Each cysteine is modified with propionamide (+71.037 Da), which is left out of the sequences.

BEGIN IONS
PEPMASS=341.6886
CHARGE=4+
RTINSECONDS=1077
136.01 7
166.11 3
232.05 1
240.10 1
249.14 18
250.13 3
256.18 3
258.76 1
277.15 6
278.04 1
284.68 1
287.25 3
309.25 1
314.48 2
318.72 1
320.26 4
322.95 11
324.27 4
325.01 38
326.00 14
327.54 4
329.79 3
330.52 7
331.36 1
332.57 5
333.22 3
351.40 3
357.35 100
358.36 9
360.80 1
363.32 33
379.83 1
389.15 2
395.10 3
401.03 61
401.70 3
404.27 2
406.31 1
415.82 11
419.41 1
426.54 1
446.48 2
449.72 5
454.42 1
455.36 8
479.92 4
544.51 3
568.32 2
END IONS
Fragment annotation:
322.95  y5++
415.82  y7++
479.92  y8++
544.51  y9++
363.32  y9+++
401.03  y10+++
277.15  b2+
325.01  b5++
249.14  a2+
Top hit: YIEKDAALERR (99%)
Modified residues: none
Formula: C59H98N18O19
Precursor mass error: -0.2 ppm
Measured neutral mass: 1362.725 Da
Residues whose order the peaks leave open: A7-R11

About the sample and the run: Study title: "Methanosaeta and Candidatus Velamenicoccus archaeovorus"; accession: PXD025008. The protease here was trypsin. Fragmentation by CID; spectra measured on LTQ Orbitrap Velos. Fragment tolerance: 0.5 m/z.